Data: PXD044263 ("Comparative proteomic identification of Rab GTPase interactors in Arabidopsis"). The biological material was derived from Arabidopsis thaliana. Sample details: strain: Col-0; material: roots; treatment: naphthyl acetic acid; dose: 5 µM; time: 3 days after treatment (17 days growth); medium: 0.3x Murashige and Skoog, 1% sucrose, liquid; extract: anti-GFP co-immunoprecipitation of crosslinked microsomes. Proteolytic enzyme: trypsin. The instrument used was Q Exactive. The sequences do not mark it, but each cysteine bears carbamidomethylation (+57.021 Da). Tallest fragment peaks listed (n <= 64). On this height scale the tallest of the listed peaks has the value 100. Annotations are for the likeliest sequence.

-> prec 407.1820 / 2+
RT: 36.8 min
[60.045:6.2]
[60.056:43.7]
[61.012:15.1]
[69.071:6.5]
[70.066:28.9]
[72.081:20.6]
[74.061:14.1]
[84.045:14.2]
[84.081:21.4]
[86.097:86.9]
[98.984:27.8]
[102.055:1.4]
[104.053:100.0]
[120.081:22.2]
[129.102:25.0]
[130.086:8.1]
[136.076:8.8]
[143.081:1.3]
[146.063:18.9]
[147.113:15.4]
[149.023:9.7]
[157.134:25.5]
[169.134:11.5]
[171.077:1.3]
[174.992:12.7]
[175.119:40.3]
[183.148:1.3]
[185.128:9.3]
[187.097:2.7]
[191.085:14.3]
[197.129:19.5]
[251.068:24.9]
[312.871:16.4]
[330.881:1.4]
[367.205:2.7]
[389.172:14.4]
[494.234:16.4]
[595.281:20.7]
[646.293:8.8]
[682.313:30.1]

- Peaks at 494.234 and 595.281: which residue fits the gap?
  They sit 101.047 apart, and that matches threonine (T) (residue mass 101.048).

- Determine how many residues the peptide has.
  The peptide has 7 residues.

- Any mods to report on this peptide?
  No modifications to list.

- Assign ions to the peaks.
  60.045,imm(S)
74.061,imm(T)
104.053,imm(M)
120.081,imm(F)
175.119,y1+
191.085,a2+
494.234,y4+
595.281,y5+
682.313,y6+

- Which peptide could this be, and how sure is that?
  {"MSTGFDR": "95%"}

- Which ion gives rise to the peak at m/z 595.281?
  The signal at m/z 595.281 is annotated y5+: the last 5 residues (TGFDR), charge 1+.

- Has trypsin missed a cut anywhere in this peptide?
  Missed sites: 0.

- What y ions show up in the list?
  y1, y4, y5 and y6.